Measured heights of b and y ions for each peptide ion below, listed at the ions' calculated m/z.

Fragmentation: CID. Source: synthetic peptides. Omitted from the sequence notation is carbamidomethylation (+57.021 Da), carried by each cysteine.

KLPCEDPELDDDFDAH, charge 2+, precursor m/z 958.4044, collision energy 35
[342.1408, 2] = y_3
[489.2092, 10] = y_4
[604.2361, 12] = y_5
[628.3123, 3] = b_5
[719.2631, 17] = y_6
[743.3392, 53] = b_6
[789.2885, 1] = y_13^2
[834.2900, 14] = y_7
[837.8148, 69] = y_14^2
[880.8696, 1] = b_15^2
[894.3569, 33] = y_15^2
[947.3741, 9] = y_8
[969.4346, 3] = b_8
[1076.4167, 2] = y_9
[1082.5187, 6] = b_9
[1173.4695, 100] = y_10
[1197.5457, 13] = b_10
[1288.4965, 13] = y_11
[1312.5725, 9] = b_11
[1417.5391, 6] = y_12
[1427.5995, 9] = b_12
[1574.6680, 2] = b_13
[1577.5697, 2] = y_13
[1674.6224, 9] = y_14
[1689.6948, 10] = b_14
[1760.7319, 15] = b_15

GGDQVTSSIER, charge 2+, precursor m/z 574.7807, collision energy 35
[175.1190, 2] = y_1
[230.0771, 7] = b_3
[304.1616, 9] = y_2
[358.1357, 8] = b_4
[417.2456, 5] = y_3
[457.2041, 32] = b_5
[460.2458, 4] = y_8^2
[504.2776, 15] = y_4
[517.7593, 5] = y_9^2
[558.2518, 14] = b_6
[591.3097, 28] = y_5
[645.2839, 6] = b_7
[692.3574, 100] = y_6
[732.3159, 3] = b_8
[791.4258, 25] = y_7
[845.4000, 3] = b_9
[974.4425, 6] = b_10

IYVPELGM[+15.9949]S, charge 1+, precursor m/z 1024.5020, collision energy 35
[423.1908, 3] = y_4
[602.3184, 3] = b_5
[649.2861, 100] = y_6
[715.4025, 12] = b_6
[748.3546, 18] = y_7
[772.4240, 4] = b_7
[919.4594, 17] = b_8

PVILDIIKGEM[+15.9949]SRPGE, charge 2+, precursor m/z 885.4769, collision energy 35
[302.1347, 10] = y_3
[310.2125, 24] = b_3
[423.2966, 18] = b_4
[446.7969, 3] = b_8^2
[458.2358, 12] = y_4
[503.7347, 3] = y_9^2
[538.3235, 84] = b_5
[539.8290, 6] = b_10^2
[545.2678, 18] = y_5
[560.2768, 6] = y_10^2
[613.3467, 1] = b_11^2
[616.8188, 4] = y_11^2
[651.4076, 96] = b_6
[656.8627, 6] = b_12^2
[674.3323, 13] = y_12^2
[692.3032, 31] = y_6
[730.8743, 22] = y_13^2
[734.9133, 69] = b_13^2
[764.4916, 61] = b_7
[783.4396, 12] = b_14^2
[787.4163, 42] = y_14^2
[811.9504, 55] = b_15^2
[821.3458, 43] = y_7
[836.9506, 13] = y_15^2
[878.3672, 61] = y_8
[892.5866, 13] = b_8
[949.6081, 19] = b_9
[1006.4622, 100] = y_9
[1078.6506, 27] = b_10
[1119.5463, 67] = y_10
[1225.6860, 10] = b_11
[1232.6304, 36] = y_11
[1312.7181, 7] = b_12
[1347.6573, 34] = y_12
[1460.7413, 9] = y_13
[1468.8192, 15] = b_13
[1573.8254, 3] = y_14

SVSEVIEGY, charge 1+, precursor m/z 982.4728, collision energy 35
[368.1452, 6] = y_3
[403.1823, 9] = b_4
[481.2293, 23] = y_4
[502.2508, 51] = b_5
[580.2977, 23] = y_5
[615.3348, 72] = b_6
[709.3403, 17] = y_6
[744.3774, 94] = b_7
[796.3723, 31] = y_7
[801.3989, 100] = b_8

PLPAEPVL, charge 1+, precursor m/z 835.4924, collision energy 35
[308.1969, 1] = b_3
[328.2231, 14] = y_3
[379.2340, 4] = b_4
[457.2657, 4] = y_4
[508.2766, 66] = b_5
[605.3293, 4] = b_6
[625.3555, 100] = y_6
[704.3978, 23] = b_7
[738.4396, 2] = y_7

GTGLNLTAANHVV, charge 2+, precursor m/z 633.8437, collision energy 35
[216.0979, 2] = b_3
[217.1547, 3] = y_2
[329.1819, 8] = b_4
[354.2136, 9] = y_3
[356.1928, 8] = y_7^2
[412.7349, 2] = y_8^2
[443.2249, 8] = b_5
[468.2565, 20] = y_4
[469.7563, 8] = y_9^2
[525.7700, 31] = b_11^2
[539.2936, 59] = y_5
[554.8091, 9] = y_11^2
[556.3090, 32] = b_6
[575.3042, 100] = b_12^2
[605.3329, 22] = y_12^2
[610.3307, 62] = y_6
[657.3566, 8] = b_7
[711.3784, 84] = y_7
[728.3937, 9] = b_8
[799.4308, 10] = b_9
[824.4625, 30] = y_8
[913.4738, 5] = b_10
[938.5054, 47] = y_9
[1050.5327, 9] = b_11
[1051.5895, 7] = y_10
[1108.6110, 5] = y_11
[1149.6011, 2] = b_12